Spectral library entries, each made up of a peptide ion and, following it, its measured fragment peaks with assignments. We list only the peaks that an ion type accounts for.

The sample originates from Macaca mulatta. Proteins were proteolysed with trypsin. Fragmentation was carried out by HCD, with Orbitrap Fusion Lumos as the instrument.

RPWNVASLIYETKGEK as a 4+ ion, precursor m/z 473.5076
- 173.13 / 34% = int(SL-CO)
- 201.12 / 18% = int(SL)
- 211.62 / 4% = b3-H2O^2
- 230.15 / 5% = int(TK)
- 249.16 / 16% = int(IY-CO)
- 254.16 / 24% = b2
- 277.15 / 5% = int(IY)
- 277.65 / 7% = b4^2
- 314.21 / 4% = int(SLI)
- 327.18 / 4% = b5^2
- 333.18 / 8% = y3
- 427.72 / 10% = y7^2
- 440.24 / 7% = b3
- 461.27 / 4% = y4
- 484.26 / 15% = y8^2
- 526.29 / 10% = a4
- 540.80 / 5% = y9^2
- 554.28 / 100% = b4
- 562.32 / 14% = y5
- 584.32 / 16% = y10^2
- 619.84 / 9% = y11^2
- 625.36 / 17% = a5
- 653.35 / 37% = b5
- 673.35 / 4% = y6-H2O
- 691.36 / 25% = y6
- 724.38 / 5% = b6
- 836.41 / 4% = y7-H2O
- 854.42 / 81% = y7
- 967.51 / 31% = y8
Estimated confidence: near certain